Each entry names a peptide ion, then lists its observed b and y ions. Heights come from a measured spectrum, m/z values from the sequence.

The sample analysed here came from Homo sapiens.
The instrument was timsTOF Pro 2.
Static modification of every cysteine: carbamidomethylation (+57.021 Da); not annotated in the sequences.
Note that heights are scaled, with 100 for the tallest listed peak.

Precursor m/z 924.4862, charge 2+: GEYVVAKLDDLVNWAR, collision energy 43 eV
449.203 66 b4
619.309 31 b6
873.458 100 y7
988.485 62 y8
1090.542 66 b10
1203.626 41 b11
1229.664 72 y10
1300.701 66 y11
1399.769 97 y12

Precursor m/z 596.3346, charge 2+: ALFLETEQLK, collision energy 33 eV
332.197 12 b3
388.255 33 y3
445.281 62 b4
517.298 32 y4
574.324 14 b5
618.346 76 y5
747.388 100 y6
860.472 41 y7
1007.541 57 y8
1120.625 41 y9

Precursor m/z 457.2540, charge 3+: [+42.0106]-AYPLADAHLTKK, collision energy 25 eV
376.255 100 y3
489.340 30 y4
498.795 32 y9(2+)
547.322 61 y10(2+)
626.398 58 y5
697.436 14 y6
812.462 45 y7
883.500 31 y8
996.584 71 y9

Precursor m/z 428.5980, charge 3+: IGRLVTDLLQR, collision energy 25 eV
303.178 50 y2
327.214 38 b3
416.262 50 y3
440.298 16 b4
529.346 81 y4
539.366 55 b5
585.851 100 y10(2+)
644.373 52 y5
745.420 47 y6
755.441 95 b7
868.525 58 b8
981.609 17 b9

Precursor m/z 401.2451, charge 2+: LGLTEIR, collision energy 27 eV
288.203 12 y2
417.246 26 y3
518.293 100 y4
631.377 20 y5
688.399 75 y6

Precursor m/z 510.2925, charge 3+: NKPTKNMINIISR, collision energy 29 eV
221.126 29 b4(2+)
262.151 24 y2
342.195 66 b6(2+)
358.227 53 y6(2+)
375.235 73 y3
441.246 43 b4
488.319 12 y4
521.279 44 b9(2+)
544.816 66 y9(2+)
569.341 40 b5
595.340 66 y10(2+)
602.362 100 y5
634.363 12 b11(2+)
643.866 67 y11(2+)
683.383 12 b6
707.914 13 y12(2+)
715.446 12 y6
846.487 57 y7
960.530 91 y8
1088.625 24 y9
1189.672 33 y10

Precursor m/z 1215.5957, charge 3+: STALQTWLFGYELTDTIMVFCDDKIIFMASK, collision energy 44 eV
373.208 12 b4
501.267 48 b5
584.308 57 y10(2+)
602.314 25 b6
788.394 12 b7
901.478 46 b8
1052.581 43 y9
1299.120 11 y22(2+)
1372.655 48 y23(2+)
1429.197 26 y24(2+)
1522.236 100 y25(2+)
1572.760 11 y26(2+)
1573.775 24 y13